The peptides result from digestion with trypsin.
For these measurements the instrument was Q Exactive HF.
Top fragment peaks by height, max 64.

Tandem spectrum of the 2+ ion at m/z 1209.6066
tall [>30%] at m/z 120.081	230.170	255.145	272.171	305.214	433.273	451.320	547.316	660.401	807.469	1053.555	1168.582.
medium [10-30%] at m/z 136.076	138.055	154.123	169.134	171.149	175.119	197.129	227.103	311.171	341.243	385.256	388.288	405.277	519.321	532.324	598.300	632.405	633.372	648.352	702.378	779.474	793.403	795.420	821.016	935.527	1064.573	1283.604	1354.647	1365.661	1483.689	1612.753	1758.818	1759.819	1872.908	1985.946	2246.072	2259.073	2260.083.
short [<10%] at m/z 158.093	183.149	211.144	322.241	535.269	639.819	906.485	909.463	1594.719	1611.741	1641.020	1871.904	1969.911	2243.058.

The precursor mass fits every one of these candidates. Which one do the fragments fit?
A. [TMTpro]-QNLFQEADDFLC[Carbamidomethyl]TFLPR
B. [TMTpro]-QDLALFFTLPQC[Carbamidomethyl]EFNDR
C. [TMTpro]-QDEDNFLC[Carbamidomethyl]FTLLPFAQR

[TMTpro]-QNLFQEADDFLC[Carbamidomethyl]TFLPR, labeled A. Per candidate, the matched b and y ions number 23 for A, 3 for B and 3 for C.

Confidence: very strong, 99%
Ions assigned: 1053.555 = y8, 1168.582 = y9, 547.316 = b2, 433.273 = b1, 660.401 = b3, 120.081 = F immonium, 807.469 = b4, 272.171 = y2, 305.214 = cleaved tag, 255.145 = y2-NH3, 632.405 = a3, 175.119 = y1, 935.527 = b5, 1759.819 = y14 13C, 1354.647 = y11, 405.277 = a1, 1758.818 = y14, 1483.689 = y12, 633.372 = y5, 519.321 = a2, 1612.753 = y13 13C, 1064.573 = b6, 793.403 = y6, 385.256 = y3, 532.324 = y4, 1283.604 = y10, 1985.946 = y16, 779.474 = a4, 1872.908 = y15 13C, 1365.661 = b9, 183.149 = int. LP-CO, 1594.719 = y13-NH3, 211.144 = int. LP, 906.485 = y7, 1611.741 = y13, 1871.904 = y15, 158.093 = y1-NH3